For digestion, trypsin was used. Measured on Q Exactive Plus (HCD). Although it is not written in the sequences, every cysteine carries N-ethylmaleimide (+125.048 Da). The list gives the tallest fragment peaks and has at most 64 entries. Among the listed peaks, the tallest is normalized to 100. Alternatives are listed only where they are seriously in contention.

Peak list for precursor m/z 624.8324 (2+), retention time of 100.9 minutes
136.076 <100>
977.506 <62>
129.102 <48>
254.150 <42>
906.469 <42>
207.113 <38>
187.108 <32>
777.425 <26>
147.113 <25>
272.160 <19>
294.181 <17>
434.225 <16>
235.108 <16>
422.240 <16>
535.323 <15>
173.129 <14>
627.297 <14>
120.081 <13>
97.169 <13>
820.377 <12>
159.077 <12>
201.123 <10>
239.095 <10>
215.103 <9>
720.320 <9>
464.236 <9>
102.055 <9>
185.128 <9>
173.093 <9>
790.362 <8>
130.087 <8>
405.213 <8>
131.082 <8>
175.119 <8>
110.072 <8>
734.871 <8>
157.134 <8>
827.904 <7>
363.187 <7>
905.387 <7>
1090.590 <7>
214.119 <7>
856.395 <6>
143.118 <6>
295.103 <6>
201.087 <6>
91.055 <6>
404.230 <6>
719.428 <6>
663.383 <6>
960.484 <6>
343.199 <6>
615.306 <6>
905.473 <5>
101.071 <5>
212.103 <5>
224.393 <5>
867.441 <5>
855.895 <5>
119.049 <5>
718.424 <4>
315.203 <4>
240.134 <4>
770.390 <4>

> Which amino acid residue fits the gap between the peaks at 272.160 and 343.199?
For a gap of 71.039, the match is alanine (A), with residue mass 71.037.

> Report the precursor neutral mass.
The expression (m/z − 1.00728) × 2 evaluates to 1247.650 Da.

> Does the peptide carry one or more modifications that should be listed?
None.

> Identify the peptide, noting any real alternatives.
ASIAENQIQFK, probability 0.99

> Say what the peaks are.
- 101.071: imm. Q
- 102.055: imm. E
- 120.081: imm. F
- 129.102: y1-H2O
- 130.087: y1-NH3
- 131.082: a2
- 147.113: y1
- 159.077: b2
- 254.150: b3-H2O
- 272.160: b3
- 294.181: y2
- 315.203: a4
- 343.199: b4
- 404.230: y3-H2O
- 405.213: y3-NH3
- 422.240: y3
- 535.323: y4
- 663.383: y5
- 777.425: y6
- 906.469: y7
- 960.484: y8-NH3
- 977.506: y8
- 1090.590: y9
Apparently also in the isolation window: YASLKENYDYYTSEK (3+), giving b2 235.108, y3 363.187, y4 464.236, y5 627.297, y6 790.362, y7 905.387